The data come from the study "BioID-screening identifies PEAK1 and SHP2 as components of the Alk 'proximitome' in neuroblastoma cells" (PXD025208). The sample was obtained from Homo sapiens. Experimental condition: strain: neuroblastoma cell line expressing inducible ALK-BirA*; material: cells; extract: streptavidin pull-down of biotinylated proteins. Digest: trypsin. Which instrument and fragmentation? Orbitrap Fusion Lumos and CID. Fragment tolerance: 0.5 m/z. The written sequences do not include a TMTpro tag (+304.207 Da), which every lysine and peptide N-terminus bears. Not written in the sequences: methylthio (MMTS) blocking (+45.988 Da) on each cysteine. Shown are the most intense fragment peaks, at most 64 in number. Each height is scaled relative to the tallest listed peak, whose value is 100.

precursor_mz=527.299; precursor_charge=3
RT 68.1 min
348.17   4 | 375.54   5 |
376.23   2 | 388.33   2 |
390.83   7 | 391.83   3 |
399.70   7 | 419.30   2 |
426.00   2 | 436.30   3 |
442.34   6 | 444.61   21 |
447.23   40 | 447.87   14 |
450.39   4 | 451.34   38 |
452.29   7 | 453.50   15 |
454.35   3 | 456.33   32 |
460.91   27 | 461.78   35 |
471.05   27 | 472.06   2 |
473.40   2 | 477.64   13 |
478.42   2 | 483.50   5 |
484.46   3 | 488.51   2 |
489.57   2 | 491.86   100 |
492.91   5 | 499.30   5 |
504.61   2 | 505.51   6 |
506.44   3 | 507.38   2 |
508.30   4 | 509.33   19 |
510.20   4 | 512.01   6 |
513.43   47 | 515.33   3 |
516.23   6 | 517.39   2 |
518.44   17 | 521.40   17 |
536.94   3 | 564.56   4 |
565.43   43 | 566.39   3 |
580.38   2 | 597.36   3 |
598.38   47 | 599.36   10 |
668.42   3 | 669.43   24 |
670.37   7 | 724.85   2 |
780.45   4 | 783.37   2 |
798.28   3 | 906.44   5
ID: GAMM[Oxidation]SIAFK, probability 75%; GAM[Oxidation]MSIAFK, probability 25%
These differ only in where the modification sits.
Protein match: Replication factor C subunit 1 (RFC1, P35251)
Species: Homo sapiens
Fragment annotation (best match): 491.86 [b7(2+)] | 598.38 [y2] | 565.43 [b8(2+)] | 447.23 [b6-H2O(2+)] | 451.34 [y1] | 456.33 [b6(2+)] | 669.43 [y3] | 521.40 [precursor-H2O(3+)] | 599.36 [y2 isotope] | 452.29 [y1 isotope] | 670.37 [y3 isotope] | 798.28 [b5]